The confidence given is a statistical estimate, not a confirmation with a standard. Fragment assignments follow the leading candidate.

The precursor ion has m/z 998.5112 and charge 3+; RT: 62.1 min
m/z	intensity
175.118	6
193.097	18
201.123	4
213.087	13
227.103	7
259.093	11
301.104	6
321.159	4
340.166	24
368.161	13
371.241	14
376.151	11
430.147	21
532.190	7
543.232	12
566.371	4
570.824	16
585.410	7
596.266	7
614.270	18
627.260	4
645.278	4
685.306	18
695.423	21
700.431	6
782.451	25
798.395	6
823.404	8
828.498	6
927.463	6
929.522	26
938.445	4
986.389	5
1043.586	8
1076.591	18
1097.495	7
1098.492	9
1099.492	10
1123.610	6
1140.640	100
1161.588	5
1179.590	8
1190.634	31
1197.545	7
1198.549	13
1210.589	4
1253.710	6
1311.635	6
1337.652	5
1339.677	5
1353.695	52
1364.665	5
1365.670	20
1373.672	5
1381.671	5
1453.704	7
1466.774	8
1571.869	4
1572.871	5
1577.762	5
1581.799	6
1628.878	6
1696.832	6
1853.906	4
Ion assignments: 175.118 = y1, 585.410 = y5, 700.431 = y6, 828.498 = y7, 1043.586 = y9, 1140.640 = y10, 570.824 = y10++, 1253.710 = y11, 1628.878 = y14, 368.161 = b2, 596.266 = b4, 823.404 = b6, 1179.590 = b9, 1365.670 = b11, 1577.762 = b13, 1853.906 = b15, 927.463 = b15++, 1123.610 = y10-NH3, 1190.634 = y21-H2O++, 1161.588 = b9-H2O, 193.097 = a1, 340.166 = a2, 213.087 = PD internal, 227.103 = EP internal, 376.151 = PDY internal
What it could be:
- [Carbamidomethyl]-YFLDNLDKLGEPDYIPSQQDILLAR - leaning
Observed mass: 2992.512 Da

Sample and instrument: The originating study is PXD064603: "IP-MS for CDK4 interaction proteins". Sample species: Homo sapiens. Sample details: strain: HEK-293T; material: cells; genotype: Flag-CDK4 overexpression; treatment: anti-Flag immunoprecipitation; time: 48 h after transfection; extract: Flag M2-agarose pull-down, SDS-PAGE. Protein cleavage by trypsin. The fragmentation method was HCD, and the measurements were made on Orbitrap Fusion Lumos.